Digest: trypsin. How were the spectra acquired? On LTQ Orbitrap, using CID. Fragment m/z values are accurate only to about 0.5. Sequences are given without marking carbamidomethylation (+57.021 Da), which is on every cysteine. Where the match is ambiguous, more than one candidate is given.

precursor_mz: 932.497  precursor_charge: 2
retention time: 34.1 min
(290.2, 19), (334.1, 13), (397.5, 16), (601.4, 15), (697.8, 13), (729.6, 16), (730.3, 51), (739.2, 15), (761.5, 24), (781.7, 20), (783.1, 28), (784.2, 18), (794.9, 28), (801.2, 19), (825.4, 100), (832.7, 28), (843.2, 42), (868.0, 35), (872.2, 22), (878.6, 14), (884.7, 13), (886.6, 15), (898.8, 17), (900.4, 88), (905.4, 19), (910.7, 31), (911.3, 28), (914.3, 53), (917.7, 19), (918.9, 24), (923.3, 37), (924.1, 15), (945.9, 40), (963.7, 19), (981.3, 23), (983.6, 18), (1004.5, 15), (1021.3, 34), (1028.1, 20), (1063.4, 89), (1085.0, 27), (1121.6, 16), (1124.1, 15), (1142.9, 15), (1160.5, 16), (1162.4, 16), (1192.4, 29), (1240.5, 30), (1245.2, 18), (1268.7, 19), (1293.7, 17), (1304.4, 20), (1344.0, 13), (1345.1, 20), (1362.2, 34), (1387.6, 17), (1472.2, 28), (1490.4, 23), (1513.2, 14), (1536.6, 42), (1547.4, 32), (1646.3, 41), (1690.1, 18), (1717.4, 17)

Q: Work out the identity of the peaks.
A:
y6 601.4
y7 +E 730.3
y8 +L 843.2
y9 +G 900.4
y10 +Y 1063.4
y11 +E 1192.4
y12 +T 1293.7
y14 +EN 1536.6
y15^2 +L 825.4
b7 801.2
b9 +YG 1021.3
b13 1490.4
b14 +G 1547.4
b7-H2O 783.1
precursor-H2O^2 923.3

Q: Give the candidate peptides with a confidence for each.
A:
1) TILENTEYGLEVQGVAK: secure

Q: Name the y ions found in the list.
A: y6, y7, y8, y9, y10, y11, y12, y14 and y15.